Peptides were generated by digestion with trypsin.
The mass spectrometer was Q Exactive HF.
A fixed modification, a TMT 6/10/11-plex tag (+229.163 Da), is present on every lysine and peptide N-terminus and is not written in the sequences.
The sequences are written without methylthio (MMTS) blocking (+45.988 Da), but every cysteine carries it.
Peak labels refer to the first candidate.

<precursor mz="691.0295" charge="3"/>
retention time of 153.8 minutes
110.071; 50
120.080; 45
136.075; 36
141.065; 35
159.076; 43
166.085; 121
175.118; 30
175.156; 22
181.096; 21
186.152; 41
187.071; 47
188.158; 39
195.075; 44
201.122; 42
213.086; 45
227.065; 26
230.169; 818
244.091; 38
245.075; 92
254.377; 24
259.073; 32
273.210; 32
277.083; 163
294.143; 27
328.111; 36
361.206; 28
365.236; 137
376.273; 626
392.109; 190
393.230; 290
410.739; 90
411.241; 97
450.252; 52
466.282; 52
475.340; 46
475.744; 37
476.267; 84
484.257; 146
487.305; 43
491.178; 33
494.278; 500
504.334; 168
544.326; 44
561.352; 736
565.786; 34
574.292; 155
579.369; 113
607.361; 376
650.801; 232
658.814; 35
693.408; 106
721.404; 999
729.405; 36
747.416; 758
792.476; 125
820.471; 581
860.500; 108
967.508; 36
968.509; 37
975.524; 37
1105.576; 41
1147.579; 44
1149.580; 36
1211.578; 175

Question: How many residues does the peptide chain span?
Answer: It has 14 residues.

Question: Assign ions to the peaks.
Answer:
136.08 → Y immonium
159.08 → int(GE-CO)
187.07 → int(GE)
227.07 → int(ED-H2O)
230.17 → cleaved tag
244.09 → int(GEG)
245.08 → int(ED)
259.07 → int(M[Oxidation]E-H2O)
277.08 → int(M[Oxidation]E)
365.24 → a1
376.27 → y1
392.11 → int(M[Oxidation]ED)
393.23 → b1
466.28 → a2
476.27 → b2-H2O
487.31 → y2-NH3
491.18 → int(VM[Oxidation]ED)
494.28 → b2
504.33 → y2
544.33 → y3-NH3
561.35 → y3
579.37 → a3
607.36 → b3
693.41 → a4
721.40 → b4
729.41 → y5-H2O
747.42 → y5
792.48 → a5
820.47 → b5
860.50 → y6
967.51 → b6
968.51 → b6 iso1
975.52 → y7
1147.58 → b8-CH4SO
1211.58 → b8

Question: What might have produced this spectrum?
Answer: YTLNVM[Oxidation]EDLGEGQK
ID confidence: 99%